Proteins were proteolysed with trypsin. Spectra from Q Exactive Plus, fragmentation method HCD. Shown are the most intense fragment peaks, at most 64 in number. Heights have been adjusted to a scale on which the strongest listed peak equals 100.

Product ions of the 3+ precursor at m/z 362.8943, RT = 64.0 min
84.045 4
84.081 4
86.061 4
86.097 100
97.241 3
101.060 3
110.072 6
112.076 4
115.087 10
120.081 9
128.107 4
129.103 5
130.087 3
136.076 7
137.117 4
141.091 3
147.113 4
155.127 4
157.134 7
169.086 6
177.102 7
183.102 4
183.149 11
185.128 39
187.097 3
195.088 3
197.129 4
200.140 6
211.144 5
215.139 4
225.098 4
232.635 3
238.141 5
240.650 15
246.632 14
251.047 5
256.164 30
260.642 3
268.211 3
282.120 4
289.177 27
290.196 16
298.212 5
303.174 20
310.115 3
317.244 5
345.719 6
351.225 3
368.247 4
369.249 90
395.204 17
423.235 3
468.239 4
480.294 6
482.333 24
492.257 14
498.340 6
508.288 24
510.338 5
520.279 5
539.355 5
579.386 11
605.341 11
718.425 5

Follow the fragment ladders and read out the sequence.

With m/z 362.8943 and charge 3+, the precursor has a neutral mass of 1085.661 Da.

y series, read from the C-terminus, starting from water plus a proton (19.018):
y1 185.128: +166.110 = R(+10.01)
y2 256.164: +71.036 = A
y3 369.249: +113.085 = L/I
y4 482.333: +113.084 = L/I
y5 579.386: +97.053 = P
What remains between the final y ion and the whole peptide (MH+)? 507.28 = a gap of unknown composition

b series, read from the N-terminus, beginning at a proton (1.007):
b 395.204: +394.197 = a gap of unknown composition
b 508.288: +113.084 = L/I
b 605.341: +97.053 = P
b 718.425: +113.084 = L/I
Subtracting water and the last b ion from MH+: 350.23 = a gap of unknown composition

Reading, N- to C-terminus: <gap 394.197>LPLLAR(+10) (unresolved stretches are given as masses). L = Leu or Ile.

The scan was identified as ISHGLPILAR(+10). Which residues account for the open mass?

394.197 Da is ISHG, whose residues add up to 394.196.
The whole peptide comes to 1085.658 Da, against 1085.661 measured.

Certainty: 0.99
Annotation: y1 at 185.128, y2 at 256.164, y3 at 369.249, y4 at 482.333, y5 at 579.386, y5^2 at 290.196, b4 at 395.204, b5 at 508.288, b6 at 605.341, b6^2 at 303.174, b7 at 718.425, a5 at 480.294, internal LP-28 at 183.149, internal HG at 195.088, internal LP at 211.144, internal SH at 225.098, internal SHG at 282.120, internal ILA at 298.212, Imm-L/I at 86.097, Imm-H at 110.072